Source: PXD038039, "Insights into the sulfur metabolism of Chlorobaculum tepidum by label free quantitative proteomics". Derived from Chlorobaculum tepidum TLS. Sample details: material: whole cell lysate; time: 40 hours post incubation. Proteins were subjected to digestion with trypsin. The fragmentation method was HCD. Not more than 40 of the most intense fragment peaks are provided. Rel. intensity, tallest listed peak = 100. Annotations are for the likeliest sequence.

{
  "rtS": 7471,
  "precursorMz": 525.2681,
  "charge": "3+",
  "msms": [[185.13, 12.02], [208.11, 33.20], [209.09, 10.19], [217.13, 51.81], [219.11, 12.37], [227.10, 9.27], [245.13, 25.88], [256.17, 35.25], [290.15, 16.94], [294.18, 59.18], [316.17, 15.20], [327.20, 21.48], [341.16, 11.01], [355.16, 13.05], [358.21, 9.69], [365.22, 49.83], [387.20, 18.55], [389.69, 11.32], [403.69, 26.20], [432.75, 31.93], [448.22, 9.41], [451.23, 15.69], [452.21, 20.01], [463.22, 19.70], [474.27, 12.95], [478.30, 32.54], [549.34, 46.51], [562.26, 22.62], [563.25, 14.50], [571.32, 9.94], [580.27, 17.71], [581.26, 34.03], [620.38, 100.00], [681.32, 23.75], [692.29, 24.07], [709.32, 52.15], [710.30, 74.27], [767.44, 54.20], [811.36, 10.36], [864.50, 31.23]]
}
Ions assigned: 294.18 is y2 | 365.22 is y3 | 478.30 is y4 | 549.34 is y5 | 620.38 is y6 | 767.44 is y7 | 864.50 is y8 | 432.75 is y8(2+) | 209.09 is b2 | 452.21 is b4 | 581.26 is b5 | 710.30 is b6 | 563.25 is b5-H2O | 692.29 is b6-H2O | 185.13 is internal AL | 217.13 is internal PF-CO | 219.11 is internal FA | 227.10 is internal EP | 245.13 is internal PF | 256.17 is internal AAL | 290.15 is internal FAA | 316.17 is internal PFA | 327.20 is internal AALA | 387.20 is internal PFAA | 571.32 is internal PFAALA
Top hit: [-17.0265]-QPKDEEPFAALAFK (very strong, 99%)
Elemental formula: C74H108N16O22
Calculated monoisotopic mass: 1572.7824 Da
Error: +0.0 ppm
Explained intensity: 74%
From protein: Elongation factor G (fusA-1, Q8KAG9)
Position in protein: 310-323
Species: Chlorobaculum tepidum
Precursor neutral mass: 1572.782 Da